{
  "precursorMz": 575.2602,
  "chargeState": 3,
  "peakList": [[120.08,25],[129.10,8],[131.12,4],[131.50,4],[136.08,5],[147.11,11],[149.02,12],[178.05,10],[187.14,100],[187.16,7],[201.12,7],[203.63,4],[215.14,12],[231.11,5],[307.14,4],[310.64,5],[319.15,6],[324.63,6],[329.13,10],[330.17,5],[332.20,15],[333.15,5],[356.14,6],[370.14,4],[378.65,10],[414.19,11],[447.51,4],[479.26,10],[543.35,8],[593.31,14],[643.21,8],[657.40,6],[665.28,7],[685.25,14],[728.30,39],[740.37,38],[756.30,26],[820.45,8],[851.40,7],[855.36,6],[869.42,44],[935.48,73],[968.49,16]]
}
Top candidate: LC(+57.02)HNC(+57.02)AVEFNFGQK
Reliability: 99%
Alternative assignments: none in contention
Formula: C74H110N22O22S2
Calculated monoisotopic mass: 1722.7606 Da
Cleavages seen: 8 of 13
Protein match: Heterogeneous nuclear ribonucleoprotein U (HNRNPU, Q00839)
Location: 449-462
Neutral mass: 1722.759 Da
Specificity: one end was not made by the enzyme
Residues the ladder does not order: L1-C5, G12-Q13
Assignments:
imm F	120.08
y1-H2O+	129.10
y1+	147.11
y3+	332.20
b6-NH3++	370.14
b6++	378.65
y4+	479.26
y5+	593.31
b5+	685.25
a6+	728.30
y6+	740.37
b6+	756.30
y7-H2O+	851.40
b7+	855.36
y7+	869.42
y8+	968.49

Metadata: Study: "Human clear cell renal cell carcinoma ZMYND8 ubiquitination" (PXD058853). The sample derives from Homo sapiens. Proteolysis was carried out with trypsin. Acquisition instrument: LTQ Orbitrap Elite. The peak lists were processed by MaxQuant, which moves fragments of known charge to their 1+ m/z.